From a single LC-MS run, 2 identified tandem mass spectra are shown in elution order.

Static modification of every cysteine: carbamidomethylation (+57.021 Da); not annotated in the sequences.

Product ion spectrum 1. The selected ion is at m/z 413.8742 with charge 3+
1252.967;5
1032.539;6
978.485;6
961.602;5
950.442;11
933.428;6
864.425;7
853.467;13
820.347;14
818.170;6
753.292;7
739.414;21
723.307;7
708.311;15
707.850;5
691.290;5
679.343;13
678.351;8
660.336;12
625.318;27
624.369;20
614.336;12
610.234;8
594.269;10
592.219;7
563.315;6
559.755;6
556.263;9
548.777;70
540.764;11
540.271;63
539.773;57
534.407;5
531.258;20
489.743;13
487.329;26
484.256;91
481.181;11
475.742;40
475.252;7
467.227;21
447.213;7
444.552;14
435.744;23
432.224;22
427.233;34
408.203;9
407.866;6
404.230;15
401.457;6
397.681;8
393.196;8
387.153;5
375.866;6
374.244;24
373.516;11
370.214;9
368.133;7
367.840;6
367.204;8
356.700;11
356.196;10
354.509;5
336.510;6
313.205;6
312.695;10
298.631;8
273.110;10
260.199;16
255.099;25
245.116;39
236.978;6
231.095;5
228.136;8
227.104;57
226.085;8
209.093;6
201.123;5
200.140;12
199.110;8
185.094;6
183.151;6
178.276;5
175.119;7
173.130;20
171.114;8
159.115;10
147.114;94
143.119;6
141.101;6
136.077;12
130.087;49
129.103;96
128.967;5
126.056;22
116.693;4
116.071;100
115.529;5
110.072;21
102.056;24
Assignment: [Acetyl]-TENNDHINLK, probability 99%
Elemental formula: C51H82N16O20
Precursor error: +9.4 ppm
Neutral mass: 1238.601 Da
Stretches of unproven order: none
Annotation: 147.114 is y1, 260.199 is y2, 374.244 is y3, 487.329 is y4, 312.695 is y5^2, 739.414 is y6, 370.214 is y6^2, 853.467 is y7, 427.233 is y7^2, 484.256 is y8^2, 548.777 is y9^2, 273.110 is b2, 387.153 is b3, 753.292 is b6, 129.103 is y1-18, 130.087 is y1-17, 475.252 is y8-18^2, 475.742 is y8-17^2, 539.773 is y9-18^2, 540.271 is y9-17^2, 255.099 is b2-18, 116.071 is a1, 245.116 is a2, 407.866 is precursor-18^3, 408.203 is precursor-17^3, 200.140 is IN-28 internal, 228.136 is IN internal, 481.181 is NNDH internal, 102.056 is immonium E, 110.072 is immonium H

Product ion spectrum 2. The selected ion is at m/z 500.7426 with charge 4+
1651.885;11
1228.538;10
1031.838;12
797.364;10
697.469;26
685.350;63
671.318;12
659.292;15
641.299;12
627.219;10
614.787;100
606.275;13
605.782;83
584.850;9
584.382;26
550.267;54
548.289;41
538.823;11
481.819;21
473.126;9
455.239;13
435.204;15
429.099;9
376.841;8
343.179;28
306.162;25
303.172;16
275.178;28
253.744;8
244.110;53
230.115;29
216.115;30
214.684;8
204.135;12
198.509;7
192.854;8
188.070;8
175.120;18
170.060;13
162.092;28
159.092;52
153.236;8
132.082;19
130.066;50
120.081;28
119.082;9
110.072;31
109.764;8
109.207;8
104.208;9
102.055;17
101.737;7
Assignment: GWTQWIEGDELHLEMR, probability 99%
Elemental formula: C89H130N24O27S
Precursor error: +7.7 ppm
Neutral mass: 1998.941 Da
Stretches of unproven order: G1-W2, T3-W5, G8-L11
Annotation: 175.120 is y1, 306.162 is y2, 435.204 is y3, 548.289 is y4, 685.350 is y5, 343.179 is y5^2, 550.267 is y9^2, 614.787 is y10^2, 244.110 is b2, 659.292 is b5, 455.239 is y7-18^2, 605.782 is y10-18^2, 606.275 is y10-17^2, 216.115 is a2, 230.115 is TQ internal, 102.055 is immonium E, 110.072 is immonium H, 159.092 is immonium W

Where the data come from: The sample analysed here came from Homo sapiens. Cleavage enzyme: trypsin. Fragmentation mode: HCD.